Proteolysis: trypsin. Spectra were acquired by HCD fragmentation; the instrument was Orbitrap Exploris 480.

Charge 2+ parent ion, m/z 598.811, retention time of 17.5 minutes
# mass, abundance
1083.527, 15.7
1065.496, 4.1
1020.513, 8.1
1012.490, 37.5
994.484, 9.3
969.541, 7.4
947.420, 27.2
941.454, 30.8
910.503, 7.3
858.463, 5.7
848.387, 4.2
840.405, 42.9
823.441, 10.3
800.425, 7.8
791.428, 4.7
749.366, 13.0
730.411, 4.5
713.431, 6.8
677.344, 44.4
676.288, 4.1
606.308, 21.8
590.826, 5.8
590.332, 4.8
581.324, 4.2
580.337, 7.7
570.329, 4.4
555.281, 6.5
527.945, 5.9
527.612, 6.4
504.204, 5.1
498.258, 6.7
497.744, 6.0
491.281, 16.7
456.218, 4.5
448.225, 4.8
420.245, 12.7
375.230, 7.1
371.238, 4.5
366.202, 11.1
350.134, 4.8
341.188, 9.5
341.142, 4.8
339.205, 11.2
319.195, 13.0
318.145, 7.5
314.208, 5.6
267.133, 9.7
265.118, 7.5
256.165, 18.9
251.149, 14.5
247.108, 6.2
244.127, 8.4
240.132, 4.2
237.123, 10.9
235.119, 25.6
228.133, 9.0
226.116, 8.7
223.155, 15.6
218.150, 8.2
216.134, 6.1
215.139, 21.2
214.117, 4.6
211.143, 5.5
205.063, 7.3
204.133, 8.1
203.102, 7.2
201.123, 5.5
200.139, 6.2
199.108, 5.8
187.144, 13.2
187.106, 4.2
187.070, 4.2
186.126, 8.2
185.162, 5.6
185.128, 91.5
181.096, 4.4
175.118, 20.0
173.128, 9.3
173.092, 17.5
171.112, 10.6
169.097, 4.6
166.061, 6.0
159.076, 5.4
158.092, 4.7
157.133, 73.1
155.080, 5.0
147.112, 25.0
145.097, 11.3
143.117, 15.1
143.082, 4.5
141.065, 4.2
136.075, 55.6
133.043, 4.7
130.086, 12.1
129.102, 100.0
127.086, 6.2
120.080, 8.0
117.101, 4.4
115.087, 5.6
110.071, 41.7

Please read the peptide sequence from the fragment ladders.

At charge 2+, a precursor m/z of 598.811 gives a neutral mass of 1195.607 Da.

The y-ion series, read from the C-terminus, with a start of 19.018 (water plus a proton):
y1 147.112: +128.094 = K
y2 218.150: +71.038 = A
y3 319.195: +101.045 = T
y4 420.245: +101.050 = T
y5 491.281: +71.036 = A
y6 606.308: +115.027 = D
y7 677.344: +71.036 = A
y8 840.405: +163.061 = Y
y9 941.454: +101.049 = T
y10 1012.490: +71.036 = A
y11 1083.527: +71.037 = A
What is left from the last y ion to MH+: 113.09 = L/I

The b series goes from the N-terminus, and its starting value is a proton (1.007):
b2 185.128: +184.121 = perhaps A + L/I (order unknown)
b3 256.165: +71.037 = A

The peptide comes out as LAATYADATTAK, calculated mass 1195.608 Da. The steps do not tell L from I, so the letters chosen there are not shown by the ladders.

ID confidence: 99%
What each peak is: AA-28 internal (115.087); y1-18 (129.102); y1-17 (130.086); immonium Y (136.075); AA internal (143.082); AT-28 internal (145.097); y1 (147.112); AT-18 internal (155.080); a2 (157.133); AD-28 internal (159.076); AT internal (173.092); b2 (185.128); AD internal (187.070); y2-18 (200.139); y2-17 (201.123); TT internal (203.102); y2 (218.150); AAT-18 internal (226.116); TY-28 internal (237.123); AAT internal (244.127); TY-18 internal (247.108); b3 (256.165); TY internal (265.118); y3 (319.195); b4-18 (339.205); YAD internal (350.134); y4 (420.245); y5 (491.281); y10-18^2+ (497.744); y6 (606.308); y7 (677.344); y8 (840.405); y9 (941.454); y10-18 (994.484); y10 (1012.490); y11 (1083.527)